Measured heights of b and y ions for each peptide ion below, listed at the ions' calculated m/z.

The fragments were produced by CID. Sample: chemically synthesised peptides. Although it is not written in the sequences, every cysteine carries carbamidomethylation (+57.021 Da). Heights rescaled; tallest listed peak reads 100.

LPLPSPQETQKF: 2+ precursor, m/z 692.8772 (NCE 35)
211.144	9	b2
294.181	8	y2
324.228	16	b3
421.281	2	b4
422.240	2	y3
439.224	5	y7++
482.740	2	y8++
508.313	8	b5
523.287	11	y4
531.267	41	y9++
587.809	33	y10++
605.366	1	b6
610.338	8	b11++
636.335	26	y11++
652.330	7	y5
733.424	6	b7
862.467	14	b8
877.441	18	y7
963.515	6	b9
964.473	10	y8
1061.526	100	y9
1091.573	28	b10
1174.610	12	y10
1219.668	2	b11

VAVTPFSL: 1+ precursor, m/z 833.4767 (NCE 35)
366.202	2	y3
371.229	3	b4
463.255	100	y4
564.303	26	y5
615.350	9	b6
663.371	7	y6
702.382	12	b7

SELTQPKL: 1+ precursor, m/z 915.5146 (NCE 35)
260.197	1	y2
330.166	14	b3
357.250	100	y3
431.214	20	b4
485.308	7	y4
559.272	60	b5
586.356	22	y5
656.325	5	b6
699.440	54	y6
784.420	10	b7
828.483	2	y7

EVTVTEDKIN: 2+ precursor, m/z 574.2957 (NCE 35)
229.118	9	b2
246.145	6	y2
330.166	8	b3
360.182	3	y6++
374.240	6	y3
409.716	4	y7++
429.234	11	b4
460.240	17	y8++
489.267	26	y4
508.269	26	b9++
509.774	10	y9++
530.282	18	b5
618.309	34	y5
659.325	2	b6
719.357	100	y6
774.352	4	b7
818.425	14	y7
902.447	13	b8
919.473	39	y8
1015.531	53	b9